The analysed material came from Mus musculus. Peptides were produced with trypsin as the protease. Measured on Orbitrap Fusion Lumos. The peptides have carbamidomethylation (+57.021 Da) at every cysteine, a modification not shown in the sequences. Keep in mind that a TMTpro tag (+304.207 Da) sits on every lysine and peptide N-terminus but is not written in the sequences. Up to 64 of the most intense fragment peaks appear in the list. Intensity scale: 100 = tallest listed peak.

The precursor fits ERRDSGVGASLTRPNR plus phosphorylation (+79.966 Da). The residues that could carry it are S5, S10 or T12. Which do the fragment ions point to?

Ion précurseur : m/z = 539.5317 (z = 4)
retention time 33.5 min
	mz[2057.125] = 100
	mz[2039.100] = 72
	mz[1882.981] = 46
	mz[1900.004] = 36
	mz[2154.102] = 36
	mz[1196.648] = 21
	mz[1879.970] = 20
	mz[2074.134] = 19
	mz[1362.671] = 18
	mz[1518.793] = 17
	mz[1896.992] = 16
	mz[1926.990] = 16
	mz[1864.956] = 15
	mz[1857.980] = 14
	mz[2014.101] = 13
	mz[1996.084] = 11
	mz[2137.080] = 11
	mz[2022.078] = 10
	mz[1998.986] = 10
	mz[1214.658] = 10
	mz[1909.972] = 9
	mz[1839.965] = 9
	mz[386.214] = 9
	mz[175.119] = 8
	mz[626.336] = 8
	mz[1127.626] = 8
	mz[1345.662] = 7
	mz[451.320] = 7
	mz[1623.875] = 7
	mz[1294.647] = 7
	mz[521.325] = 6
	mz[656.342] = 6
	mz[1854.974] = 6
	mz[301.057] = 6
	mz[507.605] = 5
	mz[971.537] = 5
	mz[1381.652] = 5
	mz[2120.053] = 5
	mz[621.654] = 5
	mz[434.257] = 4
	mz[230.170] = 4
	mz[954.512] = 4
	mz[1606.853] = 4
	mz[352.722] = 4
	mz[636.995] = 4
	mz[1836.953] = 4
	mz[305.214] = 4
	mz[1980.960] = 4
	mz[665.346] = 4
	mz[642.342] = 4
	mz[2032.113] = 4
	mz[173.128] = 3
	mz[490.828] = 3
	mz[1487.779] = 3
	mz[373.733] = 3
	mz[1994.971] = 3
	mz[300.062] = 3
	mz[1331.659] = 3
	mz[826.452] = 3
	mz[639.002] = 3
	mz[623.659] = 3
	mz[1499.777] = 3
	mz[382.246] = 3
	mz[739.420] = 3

The residue carrying it is S5: ERRDS[+79.9663]GVGASLTRPNR. S5, not S10, is consistent with y9 at 971.537 and y11 at 1127.626. y9 at 971.537 and y11 at 1127.626 can be matched with the modification on S5, but not with it on T12.

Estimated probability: 0.99
Fragment ions:
175.119 y1
305.214 tag ion
373.733 b3++
386.214 y3
434.257 b1
626.336 y5-NH3
656.342 y13-H3PO4++
739.420 y6-NH3
826.452 y7-NH3
954.512 y9-NH3
971.537 y9
1127.626 y11
1196.648 y12-H3PO4
1214.658 b9-H3PO4
1381.652 b10-H2O
1623.875 y15-H3PO4